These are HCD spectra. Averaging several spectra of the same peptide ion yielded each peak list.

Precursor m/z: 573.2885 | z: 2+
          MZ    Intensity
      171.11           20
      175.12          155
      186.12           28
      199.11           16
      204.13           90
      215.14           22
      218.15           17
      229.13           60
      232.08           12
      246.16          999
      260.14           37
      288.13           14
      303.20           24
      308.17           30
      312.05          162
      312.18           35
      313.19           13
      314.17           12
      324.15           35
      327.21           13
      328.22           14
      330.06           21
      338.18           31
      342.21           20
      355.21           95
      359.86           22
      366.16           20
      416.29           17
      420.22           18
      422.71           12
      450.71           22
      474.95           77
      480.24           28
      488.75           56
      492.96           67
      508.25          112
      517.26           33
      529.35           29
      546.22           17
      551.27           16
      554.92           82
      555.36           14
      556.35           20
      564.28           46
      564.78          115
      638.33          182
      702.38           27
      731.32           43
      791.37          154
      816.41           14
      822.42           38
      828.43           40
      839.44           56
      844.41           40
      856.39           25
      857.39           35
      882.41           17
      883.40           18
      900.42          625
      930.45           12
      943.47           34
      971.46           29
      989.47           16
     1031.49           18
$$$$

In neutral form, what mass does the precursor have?
Take the m/z, subtract 1.00728, multiply what remains by 2, and you get 1144.562 Da.

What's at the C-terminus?
Arginine (R).

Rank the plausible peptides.
PTRPADFDAR (0.99)

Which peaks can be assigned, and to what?
171.11 = a2, 175.12 = y1, 199.11 = b2, 229.13 = y2-NH3, 246.16 = y2, 327.21 = a3, 338.18 = b3-NH3, 355.21 = b3, 450.71 = b8++, 508.25 = y4, 546.22 = int(PADFD), 564.28 = parent-H2O++, 564.78 = parent-NH3++, 638.33 = b6, 791.37 = y7, 882.41 = b8-H2O, 883.40 = b8-NH3, 900.42 = b8, 930.45 = y8-NH3, 943.47 = a9, 971.46 = b9, 1031.49 = y9-NH3

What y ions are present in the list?
y1, y2, y4 and y7.

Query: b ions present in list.
b2, b3, b6, b8 and b9.

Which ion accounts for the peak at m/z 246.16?
At m/z 246.16 the ion is y2, which denotes the last 2 residues (AR), charge 1+.

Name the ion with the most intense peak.
That's y2 at m/z 246.16, in other words the last 2 residues (AR), charge 1+.